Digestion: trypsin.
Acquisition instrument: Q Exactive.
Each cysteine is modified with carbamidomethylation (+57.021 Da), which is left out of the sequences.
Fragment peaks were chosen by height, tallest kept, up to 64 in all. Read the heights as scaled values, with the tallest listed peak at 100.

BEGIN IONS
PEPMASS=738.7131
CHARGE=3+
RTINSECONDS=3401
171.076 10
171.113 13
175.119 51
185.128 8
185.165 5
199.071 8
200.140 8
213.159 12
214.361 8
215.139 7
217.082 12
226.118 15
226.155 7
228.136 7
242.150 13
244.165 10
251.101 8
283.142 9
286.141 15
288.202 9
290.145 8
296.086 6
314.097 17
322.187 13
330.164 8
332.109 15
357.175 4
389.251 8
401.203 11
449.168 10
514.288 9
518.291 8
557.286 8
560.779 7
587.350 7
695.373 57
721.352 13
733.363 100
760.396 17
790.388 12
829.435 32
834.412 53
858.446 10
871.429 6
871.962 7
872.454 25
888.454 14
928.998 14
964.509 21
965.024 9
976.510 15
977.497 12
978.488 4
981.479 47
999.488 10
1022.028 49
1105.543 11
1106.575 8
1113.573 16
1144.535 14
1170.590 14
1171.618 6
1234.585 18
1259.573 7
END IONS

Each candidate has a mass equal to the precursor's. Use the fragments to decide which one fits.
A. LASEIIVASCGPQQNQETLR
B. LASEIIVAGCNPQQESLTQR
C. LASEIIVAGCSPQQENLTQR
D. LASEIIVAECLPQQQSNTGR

Which one? A, LASEIIVASCGPQQNQETLR. In terms of matched b and y ions, the counts are 12 for A, 4 for B, 8 for C and 5 for D.

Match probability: 99%
Annotation: 175.119 = y1 | 185.128 = b2 | 244.165 = a3 | 283.142 = int GPQ | 288.202 = y2 | 330.164 = int SEI | 389.251 = y3 | 401.203 = b4 | 514.288 = b5 | 518.291 = y4 | 557.286 = y9 2+ | 760.396 = y6 | 871.429 = y7-NH3 | 888.454 = y7 | 999.488 = y8-NH3 | 1113.573 = y9 | 1170.590 = y10